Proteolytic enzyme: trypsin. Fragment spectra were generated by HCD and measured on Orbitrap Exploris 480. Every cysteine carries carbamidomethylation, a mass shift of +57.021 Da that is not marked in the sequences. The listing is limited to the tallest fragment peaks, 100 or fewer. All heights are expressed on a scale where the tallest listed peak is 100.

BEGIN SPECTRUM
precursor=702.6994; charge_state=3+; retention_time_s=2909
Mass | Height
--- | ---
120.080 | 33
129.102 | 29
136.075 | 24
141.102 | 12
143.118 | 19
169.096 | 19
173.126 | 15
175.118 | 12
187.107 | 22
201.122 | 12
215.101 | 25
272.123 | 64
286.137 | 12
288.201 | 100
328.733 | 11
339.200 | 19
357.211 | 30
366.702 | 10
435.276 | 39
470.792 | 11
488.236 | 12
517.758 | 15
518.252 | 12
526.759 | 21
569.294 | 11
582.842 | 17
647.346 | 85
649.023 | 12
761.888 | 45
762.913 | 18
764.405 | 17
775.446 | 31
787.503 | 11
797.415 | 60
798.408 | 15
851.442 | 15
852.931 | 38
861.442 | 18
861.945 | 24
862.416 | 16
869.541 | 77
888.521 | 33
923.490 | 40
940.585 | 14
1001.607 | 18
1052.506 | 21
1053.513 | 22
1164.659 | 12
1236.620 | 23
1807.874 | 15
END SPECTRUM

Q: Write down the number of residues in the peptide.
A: The peptide has 19 residues.

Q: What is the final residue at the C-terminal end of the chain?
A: R, arginine.

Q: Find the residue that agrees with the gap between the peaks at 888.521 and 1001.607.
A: Gap 113.086: leucine or isoleucine (L/I), residue mass 113.084.

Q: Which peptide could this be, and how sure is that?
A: VDGLQAGADDYLLKPFDLR (very high)

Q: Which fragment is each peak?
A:
120.080 immonium F
136.075 immonium Y
175.118 y1
187.107 a2
215.101 b2
272.123 b3
286.137 internal-DGL
288.201 y2
582.842 y9^2
647.346 y5
761.888 y13^2
775.446 y6
797.415 y14^2
852.931 y15-NH3^2
861.442 y15^2
861.945 y15^2 M+1
888.521 y7
1001.607 y8
1164.659 y9

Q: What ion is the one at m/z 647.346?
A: It is y5 at m/z 647.346: the last 5 residues (PFDLR), charge 1+.

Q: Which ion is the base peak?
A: The identity of the m/z 288.201 peak is y2: the last 2 residues (LR), charge 1+.